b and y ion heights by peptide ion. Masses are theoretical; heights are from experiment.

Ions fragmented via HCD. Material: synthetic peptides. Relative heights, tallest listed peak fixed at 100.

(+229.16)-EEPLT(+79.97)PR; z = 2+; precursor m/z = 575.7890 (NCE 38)
272.17; 100 (y2)
488.26; 33 (b2)
175.12; 29 (y1)
359.21; 10 (b1)
698.39; 7 (b4)
585.31; 4 (b3)

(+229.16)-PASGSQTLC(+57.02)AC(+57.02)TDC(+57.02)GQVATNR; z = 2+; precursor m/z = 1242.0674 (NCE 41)
905.43; 100 (y8)
398.26; 56 (b2)
485.29; 42 (b3)
175.12; 37 (y1)
757.40; 35 (b6)
971.54; 31 (b8)
858.45; 30 (b7)
542.31; 28 (b4)
629.35; 26 (b5)
745.40; 21 (y7)
461.25; 18 (y4)
289.16; 17 (y2)
1131.57; 16 (b9)
1202.60; 11 (b10)
1020.45; 10 (y9)
560.32; 9 (y5)
1352.57; 9 (y12)

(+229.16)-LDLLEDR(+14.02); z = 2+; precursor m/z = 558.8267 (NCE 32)
189.13; 100 (y1)
304.16; 82 (y2)
458.28; 48 (b2)
928.52; 48 (b6)
813.49; 43 (b5)
659.37; 32 (y5)
571.37; 22 (b3)
684.45; 20 (b4)
343.25; 15 (b1)
774.40; 14 (y6)
546.29; 5 (y4)
433.20; 3 (y3)